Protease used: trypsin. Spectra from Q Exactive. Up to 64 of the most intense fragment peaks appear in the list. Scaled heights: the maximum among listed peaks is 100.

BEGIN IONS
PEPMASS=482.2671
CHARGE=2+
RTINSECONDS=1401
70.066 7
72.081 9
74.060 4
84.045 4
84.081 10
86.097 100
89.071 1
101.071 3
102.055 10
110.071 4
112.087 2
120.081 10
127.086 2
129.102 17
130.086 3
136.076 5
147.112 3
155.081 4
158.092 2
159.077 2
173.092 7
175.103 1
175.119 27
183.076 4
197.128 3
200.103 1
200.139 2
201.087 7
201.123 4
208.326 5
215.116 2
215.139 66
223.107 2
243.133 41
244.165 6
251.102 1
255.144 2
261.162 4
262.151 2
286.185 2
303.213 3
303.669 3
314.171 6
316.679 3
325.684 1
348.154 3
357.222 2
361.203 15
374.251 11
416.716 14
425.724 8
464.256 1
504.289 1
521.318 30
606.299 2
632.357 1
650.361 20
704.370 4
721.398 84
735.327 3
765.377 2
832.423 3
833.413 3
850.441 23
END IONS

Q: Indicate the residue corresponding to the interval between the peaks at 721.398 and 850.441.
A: Peak-to-peak difference 129.043; matches glutamate (E), residue mass 129.043.

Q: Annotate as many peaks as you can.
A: immonium E-H2O (84.045); immonium K-NH3 (84.081); immonium L/I (86.097); immonium E (102.055); immonium R-NH3 (112.087); immonium F (120.081); y1-NH3 (158.092); internal EA-CO (173.092); y1 (175.119); internal EA-H2O (183.076); internal AK (200.139); internal EA (201.087); a2 (215.139); b2 (243.133); y4^2 (261.162); y2-NH3 (286.185); y2 (303.213); b3 (314.171); y5-H2O^2 (316.679); y5^2 (325.684); internal AEF (348.154); y3-NH3 (357.222); y6^2 (361.203); y3 (374.251); y7-H2O^2 (416.716); y7^2 (425.724); y4-NH3 (504.289); y4 (521.318); y5 (650.361); y6-NH3 (704.370); y6 (721.398); y7-H2O (832.423); y7-NH3 (833.413); y7 (850.441)

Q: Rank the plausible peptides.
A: LEAEFAKR (confidence 0.99)

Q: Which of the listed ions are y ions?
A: y1, y2, y3, y4, y5, y6 and y7.

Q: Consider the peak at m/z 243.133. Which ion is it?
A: m/z 243.133 is labelled b2, which refers to the first 2 residues (LE), charge 1+.

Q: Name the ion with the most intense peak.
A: m/z 86.097 represents immonium L/I, namely the immonium ion of leucine or isoleucine.

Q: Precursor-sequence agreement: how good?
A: Calculated m/z: 482.2665; error: +1.2 ppm.